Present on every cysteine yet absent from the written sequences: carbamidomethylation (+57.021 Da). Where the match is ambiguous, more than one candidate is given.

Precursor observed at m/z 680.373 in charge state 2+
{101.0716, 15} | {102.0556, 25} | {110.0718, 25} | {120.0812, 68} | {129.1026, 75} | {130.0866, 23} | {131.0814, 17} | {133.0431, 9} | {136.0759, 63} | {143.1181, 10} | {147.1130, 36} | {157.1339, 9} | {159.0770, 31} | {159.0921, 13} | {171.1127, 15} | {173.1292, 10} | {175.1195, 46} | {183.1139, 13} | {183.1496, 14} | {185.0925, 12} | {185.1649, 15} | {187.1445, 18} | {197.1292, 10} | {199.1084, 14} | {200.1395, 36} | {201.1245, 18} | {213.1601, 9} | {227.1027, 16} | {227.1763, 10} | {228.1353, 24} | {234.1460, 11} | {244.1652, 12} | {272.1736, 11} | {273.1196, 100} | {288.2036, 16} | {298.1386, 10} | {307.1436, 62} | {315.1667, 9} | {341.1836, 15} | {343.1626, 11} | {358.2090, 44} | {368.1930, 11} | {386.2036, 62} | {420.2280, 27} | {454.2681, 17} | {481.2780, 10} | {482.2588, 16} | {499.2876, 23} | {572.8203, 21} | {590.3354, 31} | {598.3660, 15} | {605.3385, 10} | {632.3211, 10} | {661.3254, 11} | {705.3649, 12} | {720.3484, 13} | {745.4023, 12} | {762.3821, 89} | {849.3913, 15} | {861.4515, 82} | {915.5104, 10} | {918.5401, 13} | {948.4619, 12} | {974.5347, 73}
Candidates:
  SANILVGN(deam)GLICK (99%)
Modified residues: deamidation on N8; Chemical formula: C58H102N16O19S; Monoisotopic mass: 1358.7228 Da; Backbone bonds with an ion: 10 of 12; Measured neutral mass: 1358.731 Da
Explained peaks:
{101.0716, 15} [unknown] | {102.0556, 25} [unknown] | {110.0718, 25} [unknown] | {120.0812, 68} [unknown] | {129.1026, 75} [y1-H2O] | {130.0866, 23} [y1-NH3] | {131.0814, 17} [a2] | {133.0431, 9} [C(cam) immonium] | {136.0759, 63} [unknown] | {143.1181, 10} [int. GL-CO] | {147.1130, 36} [y1] | {157.1339, 9} [unknown] | {159.0770, 31} [b2] | {159.0921, 13} [unknown] | {171.1127, 15} [int. GL] | {173.1292, 10} [unknown] | {175.1195, 46} [unknown] | {183.1139, 13} [unknown] | {183.1496, 14} [unknown] | {185.0925, 12} [unknown] | {185.1649, 15} [int. LV-CO] | {187.1445, 18} [unknown] | {197.1292, 10} [unknown] | {199.1084, 14} [unknown] | {200.1395, 36} [int. NI-CO] | {201.1245, 18} [unknown] | {213.1601, 9} [int. LV] | {227.1027, 16} [unknown] | {227.1763, 10} [int. IL] | {228.1353, 24} [int. NI] | {234.1460, 11} [unknown] | {244.1652, 12} [unknown] | {272.1736, 11} [unknown] | {273.1196, 100} [b3] | {288.2036, 16} [unknown] | {298.1386, 10} [unknown] | {307.1436, 62} [y2] | {315.1667, 9} [unknown] | {341.1836, 15} [unknown] | {343.1626, 11} [int. GN(deam)GL] | {358.2090, 44} [a4] | {368.1930, 11} [b4-H2O] | {386.2036, 62} [b4] | {420.2280, 27} [y3] | {454.2681, 17} [unknown] | {481.2780, 10} [b5-H2O] | {482.2588, 16} [b5-NH3] | {499.2876, 23} [b5] | {572.8203, 21} [unknown] | {590.3354, 31} [y5] | {598.3660, 15} [unknown] | {605.3385, 10} [unknown] | {632.3211, 10} [unknown] | {661.3254, 11} [unknown] | {705.3649, 12} [y6] | {720.3484, 13} [unknown] | {745.4023, 12} [unknown] | {762.3821, 89} [y7] | {849.3913, 15} [unknown] | {861.4515, 82} [y8] | {915.5104, 10} [unknown] | {918.5401, 13} [unknown] | {948.4619, 12} [unknown] | {974.5347, 73} [y9]

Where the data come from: Species in the dataset: Homo sapiens and Mus musculus. Sample details: strain: hiPSC-derived induced neurons; material: induced neurons; time: 3 weeks; extract: postsynaptic density fraction. The proteins had been digested by trypsin. Instrument and fragmentation method: Q Exactive, HCD.